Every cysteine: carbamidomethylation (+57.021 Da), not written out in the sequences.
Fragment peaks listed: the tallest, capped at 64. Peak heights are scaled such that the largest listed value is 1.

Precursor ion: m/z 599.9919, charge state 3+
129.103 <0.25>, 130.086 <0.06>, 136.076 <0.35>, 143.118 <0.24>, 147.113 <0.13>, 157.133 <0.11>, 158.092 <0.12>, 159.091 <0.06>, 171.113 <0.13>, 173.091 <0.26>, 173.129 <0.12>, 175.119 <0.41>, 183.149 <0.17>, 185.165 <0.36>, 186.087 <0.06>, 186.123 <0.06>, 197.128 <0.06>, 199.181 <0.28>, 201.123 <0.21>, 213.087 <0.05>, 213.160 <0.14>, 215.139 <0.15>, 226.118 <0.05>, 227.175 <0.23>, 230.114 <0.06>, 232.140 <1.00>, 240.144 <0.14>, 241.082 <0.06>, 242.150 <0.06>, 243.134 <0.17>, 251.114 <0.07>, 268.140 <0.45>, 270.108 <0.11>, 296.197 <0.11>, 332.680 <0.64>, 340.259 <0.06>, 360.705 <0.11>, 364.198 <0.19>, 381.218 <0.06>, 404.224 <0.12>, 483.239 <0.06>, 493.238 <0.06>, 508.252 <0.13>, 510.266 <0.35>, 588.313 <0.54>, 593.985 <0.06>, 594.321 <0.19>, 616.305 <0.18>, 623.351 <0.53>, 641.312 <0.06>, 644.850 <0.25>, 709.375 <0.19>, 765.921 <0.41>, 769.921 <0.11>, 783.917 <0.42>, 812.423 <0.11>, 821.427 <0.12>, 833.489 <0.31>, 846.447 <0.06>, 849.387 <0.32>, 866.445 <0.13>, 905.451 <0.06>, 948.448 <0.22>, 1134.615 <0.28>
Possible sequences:
* (pyro)-QRLELPIVSDRFEGR | 0.99
PTMs: cyclisation to pyroglutamate on the N-terminus
Molecular formula: C79H128N24O24
Cleavages seen: 10 of 14
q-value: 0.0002
Observed mass: 1796.954 Da
Residues the ladder does not order: Q1-R2, V8-D10, F12-E13
Matched peaks:
ion	m/z
y(1)-17	158.09
y(1)	175.12
internal IV-28	185.17
internal IV	213.16
internal LE-28	215.14
y(2)	232.14
a(2)	240.14
internal LE	243.13
b(2)-17	251.11
b(2)	268.14
y(5)^2+	332.68
b(6)^2+	360.71
b(3)-17	364.20
y(8)^2+	483.24
b(4)-17	493.24
y(4)	508.25
b(4)	510.27
y(10)^2+	588.31
parent-18^3+	593.99
parent-17^3+	594.32
b(5)	623.35
y(11)^2+	644.85
y(12)^2+	709.38
y(13)^2+	765.92
b(13)^2+	783.92
b(14)^2+	812.42
b(7)	833.49
y(7)-17	849.39
y(8)-17	948.45
b(10)	1134.62

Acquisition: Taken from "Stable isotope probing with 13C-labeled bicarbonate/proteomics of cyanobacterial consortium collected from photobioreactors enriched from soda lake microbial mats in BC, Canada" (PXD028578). Sample species: Phormidium sp. OSCR. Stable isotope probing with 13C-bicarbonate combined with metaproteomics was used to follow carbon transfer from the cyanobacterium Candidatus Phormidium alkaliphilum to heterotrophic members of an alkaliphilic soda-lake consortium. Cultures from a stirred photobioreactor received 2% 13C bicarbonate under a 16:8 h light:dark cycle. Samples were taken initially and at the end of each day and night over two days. Recorded for this sample: material: cell pellet; treatment: 13C-bicarbonate (2% 13C); setting: stirred photobioreactor, 16:8 h light:dark. Digested with trypsin. Peptides were fragmented with HCD and the spectra were recorded on Q Exactive.